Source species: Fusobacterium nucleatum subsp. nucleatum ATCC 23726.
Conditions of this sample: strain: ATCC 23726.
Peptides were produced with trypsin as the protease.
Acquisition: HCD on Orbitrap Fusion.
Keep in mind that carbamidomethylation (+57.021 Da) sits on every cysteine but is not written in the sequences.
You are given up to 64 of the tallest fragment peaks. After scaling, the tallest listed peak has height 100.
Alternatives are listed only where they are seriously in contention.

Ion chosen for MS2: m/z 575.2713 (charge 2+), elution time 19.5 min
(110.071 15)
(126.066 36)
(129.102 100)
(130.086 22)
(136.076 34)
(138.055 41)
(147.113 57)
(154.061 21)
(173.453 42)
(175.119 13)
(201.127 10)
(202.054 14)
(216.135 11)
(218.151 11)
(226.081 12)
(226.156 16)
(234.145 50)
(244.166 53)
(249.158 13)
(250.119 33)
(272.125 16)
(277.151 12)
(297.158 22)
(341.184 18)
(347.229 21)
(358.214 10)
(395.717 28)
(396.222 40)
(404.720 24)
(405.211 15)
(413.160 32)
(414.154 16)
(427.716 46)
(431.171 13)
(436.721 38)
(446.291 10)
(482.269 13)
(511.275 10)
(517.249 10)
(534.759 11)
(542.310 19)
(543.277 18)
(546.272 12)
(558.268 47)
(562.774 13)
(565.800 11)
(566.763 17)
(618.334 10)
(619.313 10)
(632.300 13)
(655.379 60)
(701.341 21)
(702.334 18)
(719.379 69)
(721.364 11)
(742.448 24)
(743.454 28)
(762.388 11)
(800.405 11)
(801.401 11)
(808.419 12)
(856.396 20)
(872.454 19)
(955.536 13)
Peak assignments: y1 = 147.113; y2 = 244.166; y3 = 358.214; y5 = 618.334; y6 = 719.379; y7++ = 436.721; b3 = 431.171; y1-H2O = 129.102; y1-NH3 = 130.086; y2-H2O = 226.156; y3-NH3 = 341.184; y6-CH4SO = 655.379; y7-CH4SO++ = 404.720; y7-H2O++ = 427.716; b3-H2O = 413.160; a2 = 250.119; precursor-CH4SO++ = 543.277; precursor-NH3++ = 566.763; H immonium = 110.071; Y immonium = 136.076
Putative peptide: NYH(ox)TLM(ox)NPK
ID confidence: highly likely
PTMs: oxidation on H3 and oxidation on M6
Calculated monoisotopic mass: 1148.5284 Da
Precursor mass error: -0.3 ppm
Bond coverage: 6 of 8
Species: Fusobacterium nucleatum
Observed mass: 1148.528 Da
Residues the ladder does not order: N1-Y2, L5-M6